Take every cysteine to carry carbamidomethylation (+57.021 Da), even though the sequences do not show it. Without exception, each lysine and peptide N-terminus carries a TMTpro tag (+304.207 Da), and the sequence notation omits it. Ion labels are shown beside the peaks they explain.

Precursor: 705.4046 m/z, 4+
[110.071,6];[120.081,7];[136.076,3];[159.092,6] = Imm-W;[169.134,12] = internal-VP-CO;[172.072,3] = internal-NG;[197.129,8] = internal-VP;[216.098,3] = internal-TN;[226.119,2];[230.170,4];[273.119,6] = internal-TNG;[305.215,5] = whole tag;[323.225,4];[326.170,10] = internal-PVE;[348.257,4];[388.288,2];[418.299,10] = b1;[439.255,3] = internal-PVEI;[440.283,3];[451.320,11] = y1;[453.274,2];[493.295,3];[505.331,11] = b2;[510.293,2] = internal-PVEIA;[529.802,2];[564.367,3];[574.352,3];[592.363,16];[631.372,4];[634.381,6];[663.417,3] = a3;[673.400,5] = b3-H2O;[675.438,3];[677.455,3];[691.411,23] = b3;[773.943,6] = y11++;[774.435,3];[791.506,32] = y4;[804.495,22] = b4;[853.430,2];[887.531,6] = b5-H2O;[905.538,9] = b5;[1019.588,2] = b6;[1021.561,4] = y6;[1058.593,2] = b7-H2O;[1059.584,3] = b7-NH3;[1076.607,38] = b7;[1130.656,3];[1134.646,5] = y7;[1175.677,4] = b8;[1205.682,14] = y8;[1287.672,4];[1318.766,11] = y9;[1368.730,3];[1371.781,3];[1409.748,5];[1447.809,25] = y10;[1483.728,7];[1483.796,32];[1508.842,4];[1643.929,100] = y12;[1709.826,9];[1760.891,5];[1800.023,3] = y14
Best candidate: ISWLTNGVPVEIALDDPSRK (secure, 99%)
Formula: C115[13C]14H210N28[15N]4O37
Calculated mass: 2817.5886 Da
Precursor error: +0.3 ppm
Intensity explained: 72%
Backbone bonds with an ion: 16 of 19
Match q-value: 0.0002
Neutral mass: 2817.589 Da

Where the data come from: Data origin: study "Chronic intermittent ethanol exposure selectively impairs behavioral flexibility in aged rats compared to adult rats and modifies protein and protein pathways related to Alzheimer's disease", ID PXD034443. Source species: Rattus norvegicus. Conditions of this sample: material: hippocampus; time: aged (70 weeks old at start); tmt mix: ethanol gavage and water gavage rats; fraction: 14. The proteins had been digested by trypsin. Instrument = Q Exactive HF.